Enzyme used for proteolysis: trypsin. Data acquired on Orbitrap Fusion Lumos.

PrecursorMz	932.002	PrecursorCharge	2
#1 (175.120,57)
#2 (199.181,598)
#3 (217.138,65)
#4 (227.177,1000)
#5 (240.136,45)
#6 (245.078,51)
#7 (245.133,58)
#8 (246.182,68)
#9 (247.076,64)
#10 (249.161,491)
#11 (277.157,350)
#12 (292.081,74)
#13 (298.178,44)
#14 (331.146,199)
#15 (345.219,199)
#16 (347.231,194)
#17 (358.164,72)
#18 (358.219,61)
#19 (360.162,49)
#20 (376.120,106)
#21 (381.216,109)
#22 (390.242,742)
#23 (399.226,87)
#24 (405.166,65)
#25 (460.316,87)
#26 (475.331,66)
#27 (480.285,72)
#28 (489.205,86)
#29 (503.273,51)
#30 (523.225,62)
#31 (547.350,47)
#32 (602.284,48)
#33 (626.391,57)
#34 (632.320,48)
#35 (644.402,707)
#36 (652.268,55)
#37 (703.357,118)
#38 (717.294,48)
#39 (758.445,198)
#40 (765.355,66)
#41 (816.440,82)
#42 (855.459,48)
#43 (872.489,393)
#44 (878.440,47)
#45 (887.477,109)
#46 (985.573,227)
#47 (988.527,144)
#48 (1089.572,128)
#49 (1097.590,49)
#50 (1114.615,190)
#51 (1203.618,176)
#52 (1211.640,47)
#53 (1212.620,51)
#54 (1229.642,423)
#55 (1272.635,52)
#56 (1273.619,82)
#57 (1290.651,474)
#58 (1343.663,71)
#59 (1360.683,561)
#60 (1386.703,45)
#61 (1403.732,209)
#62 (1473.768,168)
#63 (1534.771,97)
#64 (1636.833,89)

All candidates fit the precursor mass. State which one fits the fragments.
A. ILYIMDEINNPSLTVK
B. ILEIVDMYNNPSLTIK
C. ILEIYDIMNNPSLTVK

Select A (ILYIMDEINNPSLTVK). b and y ions matched: 16 for A, 2 for B and 9 for C.

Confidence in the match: firm
Interpreted peaks:
a2	199.181
internal-IM-CO	217.138
b2	227.177
internal-DE	245.078
internal-IM	245.133
y2	246.182
internal-MD	247.076
internal-LY-CO	249.161
internal-LY	277.157
internal-PSL	298.178
y3	347.231
internal-DEI	358.164
internal-IMD	360.162
internal-MDE	376.120
b3	390.242
internal-PSLT	399.226
y4	460.316
internal-IMDE	489.205
internal-YIMD	523.225
y5	547.350
y6-H2O	626.391
y6	644.402
y7	758.445
y8-NH3	855.459
y8	872.489
b7	878.440
y9	985.573
y10-NH3	1097.590
y10	1114.615
y11-H2O	1211.640
y11-NH3	1212.620
y11	1229.642
y12-NH3	1343.663
y12	1360.683
y13	1473.768
y14	1636.833